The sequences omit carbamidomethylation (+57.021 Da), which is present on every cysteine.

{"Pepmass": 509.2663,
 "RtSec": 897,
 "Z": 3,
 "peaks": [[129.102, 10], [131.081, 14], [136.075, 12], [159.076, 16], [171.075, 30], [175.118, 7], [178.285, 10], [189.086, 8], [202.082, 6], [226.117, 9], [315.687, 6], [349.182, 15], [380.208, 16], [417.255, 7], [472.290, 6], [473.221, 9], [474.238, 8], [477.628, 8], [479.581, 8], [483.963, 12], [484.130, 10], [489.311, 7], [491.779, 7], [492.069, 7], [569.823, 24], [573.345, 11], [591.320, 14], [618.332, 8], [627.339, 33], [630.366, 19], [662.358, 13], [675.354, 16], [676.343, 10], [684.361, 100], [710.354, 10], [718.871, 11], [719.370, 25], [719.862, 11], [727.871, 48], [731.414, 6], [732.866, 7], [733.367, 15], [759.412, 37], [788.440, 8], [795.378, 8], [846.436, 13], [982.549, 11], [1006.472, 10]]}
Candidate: ASNDRPPGTGGVK(+114.04)R 99%
Mods: a diglycine remnant of ubiquitin on K13
Theoretical neutral mass: 1524.7757 Da
Mass error: +0.9 ppm
Intensity explained: 56%
Bond coverage: 11 of 13
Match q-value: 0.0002
Protein's organism: Mus musculus
Annotation:
| m/z | ion |
|---|---|
| 175.118 | y1 |
| 417.255 | y2 |
| 573.345 | y4 |
| 630.366 | y5 |
| 315.687 | y5^2+ |
| 731.414 | y6 |
| 788.440 | y7 |
| 982.549 | y9 |
| 491.779 | y9^2+ |
| 569.823 | y10^2+ |
| 627.339 | y11^2+ |
| 684.361 | y12^2+ |
| 727.871 | y13^2+ |
| 159.076 | b2 |
| 795.378 | b8 |
| 676.343 | b13^2+ |
| 618.332 | y11-H2O^2+ |
| 675.354 | y12-H2O^2+ |
| 718.871 | y13-H2O^2+ |
| 719.370 | y13-NH3^2+ |
| 131.081 | a2 |
| 202.082 | SN internal |

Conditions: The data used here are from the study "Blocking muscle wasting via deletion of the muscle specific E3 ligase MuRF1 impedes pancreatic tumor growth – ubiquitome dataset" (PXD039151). Organism(s): Mus musculus. Experimental condition: material: tibialis anterior muscle (pooled); extract: diGly (K-ε-GG) ubiquitin remnant peptide enrichment. The protease here was trypsin. How were the spectra acquired? On Orbitrap Fusion Lumos, using HCD.